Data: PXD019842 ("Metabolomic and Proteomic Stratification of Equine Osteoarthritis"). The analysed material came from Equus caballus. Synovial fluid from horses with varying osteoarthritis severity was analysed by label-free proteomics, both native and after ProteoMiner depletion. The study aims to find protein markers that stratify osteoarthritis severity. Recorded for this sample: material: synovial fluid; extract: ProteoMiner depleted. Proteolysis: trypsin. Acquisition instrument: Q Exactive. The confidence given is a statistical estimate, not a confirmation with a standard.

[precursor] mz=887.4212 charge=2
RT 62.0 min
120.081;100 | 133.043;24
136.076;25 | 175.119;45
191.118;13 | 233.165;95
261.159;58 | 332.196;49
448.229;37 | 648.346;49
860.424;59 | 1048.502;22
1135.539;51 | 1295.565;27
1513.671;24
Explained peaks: 175.119 -> y1 +R; 448.229 -> y3 +SW; 648.346 -> y5 +TV; 860.424 -> y7 +PD; 1048.502 -> y9 +ST; 1135.539 -> y10 +S; 1295.565 -> y11 +C(cam); 1513.671 -> y13 +AF; 261.159 -> b2 +FI; 332.196 -> b3 +A; 233.165 -> a2; 120.081 -> Imm-F; 133.043 -> Imm-C(cam)
Rank 1: FIAFC(cam)SSTPDTVSWR (confidence 99%)
Molecular formula: C80H116N20O24S
Bond coverage: 9 of 14
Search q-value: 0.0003
Neutral mass: 1772.828 Da
Order taken from the database: F1-I2, S7-T8, P9-D10, T11-V12, S13-W14